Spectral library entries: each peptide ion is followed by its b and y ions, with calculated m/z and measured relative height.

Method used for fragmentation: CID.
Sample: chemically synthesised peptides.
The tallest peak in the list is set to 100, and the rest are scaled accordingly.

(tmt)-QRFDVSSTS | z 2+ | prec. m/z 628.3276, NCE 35
207.0975 3 y2+
358.2288 4 b1+
381.1616 1 y4+
388.7163 100 b4++
438.2505 18 b5++
480.2300 2 y5+
481.7665 17 b6++
514.3299 5 b2+
525.2825 20 b7++
575.8063 34 b8++
595.2570 9 y6+
661.3983 2 b3+
776.4252 13 b4+
875.4937 7 b5+
898.4265 4 y8+
962.5257 5 b6+
1049.5577 5 b7+

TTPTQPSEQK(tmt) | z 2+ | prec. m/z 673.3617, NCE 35
376.2757 1 y1+
473.2638 1 y6++
504.3343 2 y2+
529.2617 7 b5+
572.3140 100 y8++
622.8378 1 y9++
633.3769 1 y3+
817.4617 39 y5+
842.3890 1 b8+
945.5203 2 y6+
1143.6207 2 y8+

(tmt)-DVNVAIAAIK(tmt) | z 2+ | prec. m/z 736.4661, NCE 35
345.1971 42 b1+
372.7627 2 y5++
376.2757 88 y1+
444.2656 22 b2+
457.8155 2 y7++
489.3598 42 y2+
514.8369 1 y8++
558.3085 51 b3+
560.3969 55 y3+
631.4340 100 y4+
657.3769 85 b4+
728.4140 79 b5+
744.5181 34 y5+
815.5552 90 y6+
841.4981 72 b6+
912.5352 48 b7+
914.6236 25 y7+
983.5723 45 b8+
1028.6665 40 y8+
1096.6564 41 b9+
1127.7350 26 y9+

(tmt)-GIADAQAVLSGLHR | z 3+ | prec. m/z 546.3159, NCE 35
175.1190 6 y1+
213.1346 3 y3++
285.1613 5 y5++
312.1779 12 y2+
341.7034 11 y6++
391.2376 14 y7++
400.2757 8 b2+
425.2619 11 y3+
426.7561 9 y8++
471.3128 9 b3+
482.2834 67 y4+
490.7854 5 y9++
526.3040 16 y10++
569.3154 100 y5+
586.3398 56 b4+
619.3360 2 y12++
657.3769 22 b5+
675.8781 12 y13++
682.3995 98 y6+
731.9144 36 b13++
781.4679 37 y7+
785.4355 25 b6+
852.5050 23 y8+
856.4726 55 b7+
955.5410 20 b8+
1068.6251 2 b9+

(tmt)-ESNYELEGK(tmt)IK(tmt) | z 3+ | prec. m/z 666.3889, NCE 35
359.2128 26 b1+
376.2757 52 y1+
423.8125 9 y3++
446.2448 9 b2+
452.3232 100 y4++
489.3598 30 y2+
516.8445 22 y5++
560.2878 22 b3+
573.3865 100 y6++
637.9078 13 y7++
719.4395 13 y8++
723.3511 22 b4+
754.9035 83 b9++
776.4610 17 y9++
811.4455 65 b10++
819.9770 91 y10++
846.6177 4 y3+
852.3937 57 b5+
903.6392 35 y4+
965.4777 17 b6+
1032.6818 13 y5+
1094.5204 39 b7+
1145.7659 4 y6+
1151.5417 4 b8+

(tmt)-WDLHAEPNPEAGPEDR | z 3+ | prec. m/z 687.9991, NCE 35
290.1459 5 y2+
322.6536 3 y6++
391.2133 40 b4++
416.2495 3 b1+
426.7319 28 b5++
435.7012 20 y8++
491.2532 100 b6++
516.2413 8 y4+
531.2765 75 b2+
539.7796 8 b7++
541.2491 74 y10++
573.2627 22 y5+
596.8011 64 b8++
605.7704 4 y11++
641.2889 3 y12++
644.2998 51 y6+
645.3275 22 b9++
709.8184 21 y13++
745.3673 18 b11++
766.3604 40 y14++
773.3424 6 y7+
781.4194 18 b4+
822.4044 2 b13++
852.4565 15 b5+
870.3952 82 y8+
886.9257 12 b14++
944.4391 9 b15++
981.4991 69 b6+
984.4381 7 y9+
1081.4908 76 y10+
1192.5948 6 b8+
1210.5334 4 y11+
1281.5706 7 y12+

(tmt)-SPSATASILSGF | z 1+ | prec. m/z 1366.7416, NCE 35
501.2870 4 b3+
572.3242 11 b4+
673.3718 18 b5+
744.4089 30 b6+
795.4247 1 y8+
831.4410 58 b7+
944.5250 66 b8+
1050.5466 18 y11+
1057.6091 100 b9+
1144.6411 64 b10+
1201.6626 24 b11+